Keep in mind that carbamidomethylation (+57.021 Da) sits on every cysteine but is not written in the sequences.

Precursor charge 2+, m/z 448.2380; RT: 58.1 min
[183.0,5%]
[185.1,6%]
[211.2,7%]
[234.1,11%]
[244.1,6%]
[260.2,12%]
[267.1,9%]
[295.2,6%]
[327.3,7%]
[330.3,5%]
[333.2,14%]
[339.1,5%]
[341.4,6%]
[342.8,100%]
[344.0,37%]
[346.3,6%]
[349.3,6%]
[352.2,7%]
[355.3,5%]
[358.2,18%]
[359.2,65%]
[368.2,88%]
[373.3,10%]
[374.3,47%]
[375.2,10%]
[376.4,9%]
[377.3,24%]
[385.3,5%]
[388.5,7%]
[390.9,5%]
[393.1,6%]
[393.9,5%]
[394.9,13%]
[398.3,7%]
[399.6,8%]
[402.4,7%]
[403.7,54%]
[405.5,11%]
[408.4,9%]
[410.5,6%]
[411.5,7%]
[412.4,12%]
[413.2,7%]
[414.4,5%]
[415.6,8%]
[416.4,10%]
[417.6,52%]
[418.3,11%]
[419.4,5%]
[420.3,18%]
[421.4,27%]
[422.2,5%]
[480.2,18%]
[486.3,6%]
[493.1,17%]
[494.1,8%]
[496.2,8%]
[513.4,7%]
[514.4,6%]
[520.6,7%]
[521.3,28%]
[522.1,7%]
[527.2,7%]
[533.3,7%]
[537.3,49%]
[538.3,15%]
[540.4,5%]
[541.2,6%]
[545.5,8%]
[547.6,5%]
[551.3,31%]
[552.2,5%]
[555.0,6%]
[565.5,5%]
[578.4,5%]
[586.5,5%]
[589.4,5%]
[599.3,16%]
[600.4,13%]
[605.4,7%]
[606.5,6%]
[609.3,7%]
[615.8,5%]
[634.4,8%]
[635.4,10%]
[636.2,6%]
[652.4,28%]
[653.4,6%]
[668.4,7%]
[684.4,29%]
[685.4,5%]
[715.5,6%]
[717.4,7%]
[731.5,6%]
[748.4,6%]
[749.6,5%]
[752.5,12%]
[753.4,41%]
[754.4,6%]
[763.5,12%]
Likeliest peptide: AATTAFWK
Posterior probability: 99%
PTMs: none
Theoretical neutral mass: 894.4600 Da
Mass error: +1.7 ppm
Bond coverage: 5 of 7
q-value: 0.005
Precursor neutral mass: 894.461 Da
Peptide ends: one end was not made by the enzyme
Order taken from the database: W7-K8
Peak assignments: b3 at 244.1, y2 at 333.2, y6^2 at 377.3, b5-H2O at 398.3, y3 at 480.2, y4 at 551.3, y4 iso1 at 552.2, y5-NH3 at 635.4, y5 at 652.4, y5 iso1 at 653.4, y6 at 753.4, y6 iso1 at 754.4

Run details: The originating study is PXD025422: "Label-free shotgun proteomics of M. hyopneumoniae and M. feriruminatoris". Species in the dataset: Mesomycoplasma hyopneumoniae 232 and Mycoplasma feriruminatoris. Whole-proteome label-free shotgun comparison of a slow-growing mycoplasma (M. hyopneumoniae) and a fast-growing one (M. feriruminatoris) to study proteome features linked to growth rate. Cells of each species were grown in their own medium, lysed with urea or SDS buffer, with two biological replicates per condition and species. Recorded for this sample: strain: 232; material: cells; medium: Hayflick medium without glucose with 0.5% sodium pyruvate; time: 48 h growth. The proteins had been digested by trypsin. Spectra from LTQ Orbitrap Velos, fragmentation method CID. Low-resolution MS/MS; allow 0.5 m/z on fragment masses.